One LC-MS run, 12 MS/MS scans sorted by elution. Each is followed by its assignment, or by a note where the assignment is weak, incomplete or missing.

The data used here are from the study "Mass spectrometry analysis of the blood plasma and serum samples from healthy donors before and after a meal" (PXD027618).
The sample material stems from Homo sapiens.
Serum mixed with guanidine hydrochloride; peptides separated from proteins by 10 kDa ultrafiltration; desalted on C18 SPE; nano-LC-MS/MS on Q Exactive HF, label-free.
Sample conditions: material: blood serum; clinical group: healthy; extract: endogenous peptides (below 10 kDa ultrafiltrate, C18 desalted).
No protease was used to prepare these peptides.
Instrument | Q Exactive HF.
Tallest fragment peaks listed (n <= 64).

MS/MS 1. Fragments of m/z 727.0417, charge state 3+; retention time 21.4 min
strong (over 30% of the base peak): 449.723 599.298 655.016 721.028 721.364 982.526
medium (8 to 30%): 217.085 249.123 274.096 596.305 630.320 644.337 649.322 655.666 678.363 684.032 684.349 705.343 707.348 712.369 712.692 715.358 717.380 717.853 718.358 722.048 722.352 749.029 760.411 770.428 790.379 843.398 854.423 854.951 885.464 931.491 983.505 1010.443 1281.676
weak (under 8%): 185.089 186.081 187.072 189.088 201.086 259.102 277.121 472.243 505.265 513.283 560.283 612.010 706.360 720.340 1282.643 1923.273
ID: SEVRKAVPDAVESRYSRTE
Certainty: 90%
Elemental formula: C91H151N29O33; Calculated monoisotopic mass: 2178.1029 Da; Residues the ladder does not order: S1-E2, V3-R4, A6-V7, P8-D9, A10-E12, S13-E19
What each peak is:
187.072  internal-DA
189.088  a2
217.085  b2
449.723  y7++
472.243  b4
599.298  y10++
655.016  y17+++
705.343  y12++
721.028  prec-H2O+++
721.364  prec-NH3+++
790.379  y14++
854.423  y15++
982.526  b9
1010.443  y8-NH3
1281.676  b12

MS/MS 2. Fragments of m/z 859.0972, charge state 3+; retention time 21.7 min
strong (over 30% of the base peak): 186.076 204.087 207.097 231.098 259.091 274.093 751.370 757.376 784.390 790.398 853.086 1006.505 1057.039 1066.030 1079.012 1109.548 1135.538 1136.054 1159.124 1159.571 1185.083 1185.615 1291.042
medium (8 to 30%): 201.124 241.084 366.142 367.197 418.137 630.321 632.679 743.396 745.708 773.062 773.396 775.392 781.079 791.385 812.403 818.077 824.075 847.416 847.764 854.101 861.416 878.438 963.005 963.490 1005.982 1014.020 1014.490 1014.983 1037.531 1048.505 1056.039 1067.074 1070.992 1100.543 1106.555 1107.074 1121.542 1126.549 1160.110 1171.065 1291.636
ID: EEVSGNVSPGTRREYHTEKLVTS
Certainty: 90%
Elemental formula: C108H175N33O40; Calculated monoisotopic mass: 2574.2674 Da; Residues the ladder does not order: N6-E18, T22-S23
What each peak is:
207.097  y2
231.098  a2
241.084  b2-H2O
259.091  b2
773.062  y21+++
773.396  y21+++ isotope
853.086  prec-H2O+++
878.438  y15-H2O++
1005.982  b18-H2O++
1014.983  b18++
1037.531  y18++
1057.039  y19-H2O++
1066.030  y19++
1079.012  b19++
1100.543  y20-H2O++
1109.548  y20++
1126.549  b20-H2O++
1135.538  b20++
1185.083  b21++

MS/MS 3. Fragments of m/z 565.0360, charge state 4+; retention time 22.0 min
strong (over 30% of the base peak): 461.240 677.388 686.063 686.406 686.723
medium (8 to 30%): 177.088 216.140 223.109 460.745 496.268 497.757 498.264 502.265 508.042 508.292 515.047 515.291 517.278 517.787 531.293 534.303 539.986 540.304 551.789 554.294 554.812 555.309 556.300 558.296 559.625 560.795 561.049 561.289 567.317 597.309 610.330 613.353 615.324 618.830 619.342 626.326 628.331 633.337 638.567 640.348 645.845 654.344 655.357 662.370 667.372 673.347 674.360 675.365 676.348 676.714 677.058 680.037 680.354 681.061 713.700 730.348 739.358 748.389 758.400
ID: HLRNKTEDLEATSEHFKTT
Certainty: 90%
Elemental formula: C96H153N29O34; Calculated monoisotopic mass: 2256.1135 Da; Residues the ladder does not order: H1-D8, T12-S13, F16-T19
What each peak is:
496.268  y4
497.757  b8++
498.264  b8++ isotope
554.294  b9++
615.324  y5-H2O
618.830  b10++
633.337  y5
654.344  b11++
748.389  b13++

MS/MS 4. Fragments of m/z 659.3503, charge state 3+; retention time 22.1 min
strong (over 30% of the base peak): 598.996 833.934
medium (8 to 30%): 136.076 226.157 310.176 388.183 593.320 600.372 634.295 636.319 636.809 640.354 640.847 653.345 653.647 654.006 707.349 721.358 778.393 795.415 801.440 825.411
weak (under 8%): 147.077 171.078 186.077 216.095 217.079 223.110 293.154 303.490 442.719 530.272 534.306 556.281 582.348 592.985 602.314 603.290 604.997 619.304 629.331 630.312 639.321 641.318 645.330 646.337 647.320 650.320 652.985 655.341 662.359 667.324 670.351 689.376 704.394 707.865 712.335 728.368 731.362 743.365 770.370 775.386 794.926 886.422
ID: SGKDPDRFRPDGLPKKY
Certainty: 90%
Elemental formula: C88H138N26O26; Calculated monoisotopic mass: 1975.0276 Da; Residues the ladder does not order: S1-D4, P5-R9, P10-D11, G12-L13, P14-K15, K16-Y17
What each peak is:
136.076  Y immonium
147.077  y2-NH3++
293.154  y2-NH3
310.176  y2
388.183  b4
530.272  b9++
636.319  b11++
653.345  prec-H2O+++
721.358  b13++
794.926  y13++
825.411  b15-NH3++
833.934  b15++
886.422  b8-NH3

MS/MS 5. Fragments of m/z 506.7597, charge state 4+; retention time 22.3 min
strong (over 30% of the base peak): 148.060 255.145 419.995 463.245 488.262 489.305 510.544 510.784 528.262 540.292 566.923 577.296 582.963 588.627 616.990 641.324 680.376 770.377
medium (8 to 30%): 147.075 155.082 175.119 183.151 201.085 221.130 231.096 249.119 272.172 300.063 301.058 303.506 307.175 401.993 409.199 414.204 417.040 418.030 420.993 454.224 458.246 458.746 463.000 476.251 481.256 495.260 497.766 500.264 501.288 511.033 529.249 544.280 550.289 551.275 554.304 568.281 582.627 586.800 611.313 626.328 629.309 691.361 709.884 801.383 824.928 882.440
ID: ARGENLEHLRNKTEDLE
Certainty: 99%
Elemental formula: C83H138N28O31; Calculated monoisotopic mass: 2023.0083 Da; Residues the ladder does not order: A1-E4, L9-K12, T13-E14
What each peak is:
148.060  y1
414.204  b4
454.224  b8++
528.262  b5
550.289  b14+++
588.627  b15+++
626.328  b16+++
641.324  b6
709.884  b12++
770.377  b7
824.928  b14++
882.440  b15++

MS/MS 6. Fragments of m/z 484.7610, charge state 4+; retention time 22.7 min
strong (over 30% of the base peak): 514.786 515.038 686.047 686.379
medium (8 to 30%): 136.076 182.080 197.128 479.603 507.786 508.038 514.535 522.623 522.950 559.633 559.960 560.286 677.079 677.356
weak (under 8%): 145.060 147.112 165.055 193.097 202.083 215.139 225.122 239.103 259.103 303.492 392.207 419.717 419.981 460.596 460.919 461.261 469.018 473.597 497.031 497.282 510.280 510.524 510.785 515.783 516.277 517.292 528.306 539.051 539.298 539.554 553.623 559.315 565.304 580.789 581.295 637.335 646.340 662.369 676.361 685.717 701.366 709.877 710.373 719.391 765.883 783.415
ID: ELQEGARQKLHELQEK
Certainty: 90%
Elemental formula: C82H138N26O28; Calculated monoisotopic mass: 1935.0174 Da; Residues the ladder does not order: E1-L2, A6-L10, L13-E15
What each peak is:
147.112  y1
215.139  a2
225.122  b2-H2O
392.207  y6++
460.596  y11+++
479.603  y12+++
517.292  y4
522.623  y13+++
565.304  y14+++
637.335  b11-NH3++
646.340  y5
701.366  b12-H2O++
710.373  b12++
783.415  y6

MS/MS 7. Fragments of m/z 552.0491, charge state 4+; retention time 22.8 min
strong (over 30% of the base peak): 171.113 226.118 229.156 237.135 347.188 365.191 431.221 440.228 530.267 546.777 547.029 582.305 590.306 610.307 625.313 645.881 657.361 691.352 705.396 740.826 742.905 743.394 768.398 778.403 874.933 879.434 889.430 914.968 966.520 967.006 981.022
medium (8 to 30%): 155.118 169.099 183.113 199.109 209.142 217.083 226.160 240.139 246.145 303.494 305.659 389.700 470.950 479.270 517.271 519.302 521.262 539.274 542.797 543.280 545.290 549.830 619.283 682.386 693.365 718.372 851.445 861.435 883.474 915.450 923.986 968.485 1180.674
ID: TRHSQPATPTPLQSRTSIVQ
Certainty: 90%
Elemental formula: C93H157N31O31; Calculated monoisotopic mass: 2204.1662 Da; Residues the ladder does not order: T1-Q5, P6-A7, P9-T10, P11-S17, V19-Q20
What each peak is:
246.145  y2
305.659  b5++
389.700  b7++
431.221  b8-H2O++
440.228  b8++
530.267  b10-H2O++
539.274  b10++
610.307  b5
705.396  y13-H2O++
778.403  b7
851.445  a8
861.435  b8-H2O
879.434  b8
914.968  b17-H2O++
915.450  b17-NH3++
923.986  b17++

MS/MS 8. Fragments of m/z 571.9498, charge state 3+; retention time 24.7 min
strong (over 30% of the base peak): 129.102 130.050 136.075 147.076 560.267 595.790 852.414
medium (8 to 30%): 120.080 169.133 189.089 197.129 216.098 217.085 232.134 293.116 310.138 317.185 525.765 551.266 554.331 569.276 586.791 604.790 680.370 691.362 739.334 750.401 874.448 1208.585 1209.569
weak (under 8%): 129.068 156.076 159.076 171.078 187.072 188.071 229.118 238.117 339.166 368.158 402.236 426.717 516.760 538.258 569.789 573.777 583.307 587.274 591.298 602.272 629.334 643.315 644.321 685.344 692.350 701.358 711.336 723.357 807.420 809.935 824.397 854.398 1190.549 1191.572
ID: (pyro)-QQQPHHIPTSAPVYQ
Certainty: 99%
Elemental formula: C77H112N22O23; Calculated monoisotopic mass: 1712.8271 Da; Residues the ladder does not order: Q1-Q3, P4-H5, P8-T9, P12-V13
What each peak is:
129.068  y1-H2O
130.050  y1-NH3
136.075  Y immonium
147.076  y1
159.076  internal-SA
169.133  internal-PV-CO
171.078  internal-TS-H2O
189.089  internal-TS
197.129  internal-PV
293.116  y2-NH3
310.138  y2
368.158  b3
426.717  b7++
516.760  b9-H2O++
525.765  b9++
560.267  y5-NH3
569.276  b10++
595.790  b11-H2O++
602.272  b5
604.790  b11++
644.321  b12-H2O++
711.336  a6
739.334  b6
852.414  b7
1190.549  b11-H2O
1191.572  b11-NH3
1208.585  b11

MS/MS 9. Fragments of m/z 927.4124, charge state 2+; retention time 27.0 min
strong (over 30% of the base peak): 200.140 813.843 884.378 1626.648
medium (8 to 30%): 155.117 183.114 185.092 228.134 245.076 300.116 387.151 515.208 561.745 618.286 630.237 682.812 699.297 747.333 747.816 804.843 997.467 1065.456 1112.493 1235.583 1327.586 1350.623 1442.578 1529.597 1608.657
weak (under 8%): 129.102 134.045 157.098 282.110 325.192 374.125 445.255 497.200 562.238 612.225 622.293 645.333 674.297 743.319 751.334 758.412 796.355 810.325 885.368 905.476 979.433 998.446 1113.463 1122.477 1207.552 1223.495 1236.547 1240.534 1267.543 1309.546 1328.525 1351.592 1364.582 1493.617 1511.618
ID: NLPSDSQDLGQHGLEED
Certainty: 99%
Elemental formula: C75H116N22O33; Calculated monoisotopic mass: 1852.8075 Da; Residues the ladder does not order: N1-L2, G10-Q11, G13-E15
What each peak is:
134.045  y1
157.098  internal-PS-CO
185.092  internal-PS
200.140  a2
228.134  b2
245.076  y2-H2O
325.192  b3
374.125  y3-H2O
387.151  internal-PSDS
515.208  internal-PSDSQ
562.238  y5
630.237  internal-PSDSQD
699.297  y6
796.355  b15++
804.843  y15-H2O++
810.325  y7-NH3
813.843  y15++
884.378  y8
979.433  y9-H2O
997.467  y9
1112.493  y10
1223.495  y11-NH3
1240.534  y11
1309.546  y12-H2O
1327.586  y12
1442.578  y13
1511.618  y14-H2O
1608.657  y15-H2O

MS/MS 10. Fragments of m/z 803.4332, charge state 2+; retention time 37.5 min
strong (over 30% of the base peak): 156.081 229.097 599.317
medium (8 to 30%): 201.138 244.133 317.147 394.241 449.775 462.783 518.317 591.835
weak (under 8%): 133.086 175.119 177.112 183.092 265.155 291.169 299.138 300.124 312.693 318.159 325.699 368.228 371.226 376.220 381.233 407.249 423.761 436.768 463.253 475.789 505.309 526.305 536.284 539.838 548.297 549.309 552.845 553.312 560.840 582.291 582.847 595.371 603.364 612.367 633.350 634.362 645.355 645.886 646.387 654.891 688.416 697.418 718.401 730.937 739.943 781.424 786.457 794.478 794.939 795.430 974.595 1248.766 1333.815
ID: THRIHWESASLLR
Certainty: 90%
Elemental formula: C71H112N24O19; Calculated monoisotopic mass: 1604.8536 Da; Residues the ladder does not order: T1-H5, W6-E7, S8-L12
What each peak is:
175.119  y1
645.355  b5
646.387  y6

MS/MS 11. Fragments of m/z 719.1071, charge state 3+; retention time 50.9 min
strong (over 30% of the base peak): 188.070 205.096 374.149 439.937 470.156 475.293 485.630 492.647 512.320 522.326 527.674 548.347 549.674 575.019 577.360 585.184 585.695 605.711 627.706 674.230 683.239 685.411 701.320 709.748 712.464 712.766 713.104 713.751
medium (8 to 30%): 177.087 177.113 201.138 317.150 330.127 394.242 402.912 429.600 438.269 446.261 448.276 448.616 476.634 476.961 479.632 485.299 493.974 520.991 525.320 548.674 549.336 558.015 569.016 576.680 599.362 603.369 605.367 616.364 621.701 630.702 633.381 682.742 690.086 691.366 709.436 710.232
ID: none found

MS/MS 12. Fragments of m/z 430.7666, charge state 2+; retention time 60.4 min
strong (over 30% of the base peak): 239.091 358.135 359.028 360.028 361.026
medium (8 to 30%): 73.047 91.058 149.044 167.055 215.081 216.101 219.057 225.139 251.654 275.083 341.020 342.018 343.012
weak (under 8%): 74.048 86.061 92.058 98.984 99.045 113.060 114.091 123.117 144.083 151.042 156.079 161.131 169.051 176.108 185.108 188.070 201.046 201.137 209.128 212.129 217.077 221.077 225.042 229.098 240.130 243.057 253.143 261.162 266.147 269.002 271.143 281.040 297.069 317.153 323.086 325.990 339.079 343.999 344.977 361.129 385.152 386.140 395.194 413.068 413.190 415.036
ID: none found